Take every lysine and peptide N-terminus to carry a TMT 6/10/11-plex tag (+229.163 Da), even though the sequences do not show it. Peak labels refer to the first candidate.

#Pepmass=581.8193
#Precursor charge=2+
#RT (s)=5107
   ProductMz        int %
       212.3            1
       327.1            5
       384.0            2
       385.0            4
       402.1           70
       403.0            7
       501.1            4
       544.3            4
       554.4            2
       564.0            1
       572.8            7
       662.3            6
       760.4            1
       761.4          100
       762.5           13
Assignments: 384.0 [y(4)-H2O+], 385.0 [y(4)-NH3+], 402.1 [y(4)+], 403.0 [y(4)+ 13C], 501.1 [y(5)+], 572.8 [p-H2O++], 662.3 [b(4)+], 761.4 [b(5)+], 762.5 [b(5)+ 13C]
First choice: ITAFVPNDG
Match confidence: 80%

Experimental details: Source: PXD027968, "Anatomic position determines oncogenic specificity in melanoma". Sample organism: Homo sapiens. Conditions of this sample: strain: WM3918; material: melanoma cells; genotype: CRKL overexpression; extract: anti-V5 immunoprecipitation; multiplexed groups: V5-tagged CRKL bait (6 replicates) and untagged CRKL control (5 replicates). The proteins were cleaved with trypsin. The spectra come from Orbitrap Fusion Lumos, and fragmentation was by CID. MS2 resolution: low (0.5 m/z tolerance).